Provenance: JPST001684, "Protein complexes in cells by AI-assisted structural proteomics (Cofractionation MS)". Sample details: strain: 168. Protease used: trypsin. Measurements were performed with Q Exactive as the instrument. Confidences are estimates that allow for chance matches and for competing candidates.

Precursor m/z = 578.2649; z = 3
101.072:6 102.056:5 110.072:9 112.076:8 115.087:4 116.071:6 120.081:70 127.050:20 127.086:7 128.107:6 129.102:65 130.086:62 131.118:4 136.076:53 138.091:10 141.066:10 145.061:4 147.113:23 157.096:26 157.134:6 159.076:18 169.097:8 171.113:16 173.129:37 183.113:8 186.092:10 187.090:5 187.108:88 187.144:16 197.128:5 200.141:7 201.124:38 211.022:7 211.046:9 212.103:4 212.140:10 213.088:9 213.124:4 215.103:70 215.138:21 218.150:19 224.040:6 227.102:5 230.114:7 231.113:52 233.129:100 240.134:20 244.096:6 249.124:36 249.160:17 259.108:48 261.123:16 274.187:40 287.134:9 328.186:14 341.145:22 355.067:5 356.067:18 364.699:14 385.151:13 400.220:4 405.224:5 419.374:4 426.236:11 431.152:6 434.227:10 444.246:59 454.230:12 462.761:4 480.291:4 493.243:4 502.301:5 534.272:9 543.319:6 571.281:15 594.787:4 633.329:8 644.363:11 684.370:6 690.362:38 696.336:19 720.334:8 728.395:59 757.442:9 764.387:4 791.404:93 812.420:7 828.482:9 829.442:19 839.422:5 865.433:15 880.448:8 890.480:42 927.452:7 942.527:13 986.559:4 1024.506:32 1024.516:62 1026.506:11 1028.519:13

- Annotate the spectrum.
  147.113 -> y1 +K; 218.150 -> y2 +A; 434.227 -> y4 +ES; 571.281 -> y5 +H; 684.370 -> y6 +L; 812.420 -> y7 +Q; 927.452 -> y8 +D; 1024.506 -> y9 +P; 129.102 -> y1-H2O; 130.086 -> y1-NH3; 200.141 -> y2-H2O; 201.124 -> y2-NH3; 720.334 -> y13-NH3++; 259.108 -> b2-H2O; 431.152 -> b4-H2O; 102.056 -> a1; 249.124 -> a2; 341.145 -> int PDQ; 454.230 -> int PDQL; 101.072 -> imm Q; 110.072 -> imm H; 120.081 -> imm F; 136.076 -> imm Y

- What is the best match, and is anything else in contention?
  EFGDPYPDQLHESAK
Conf.: very strong, 99%
Also possible: -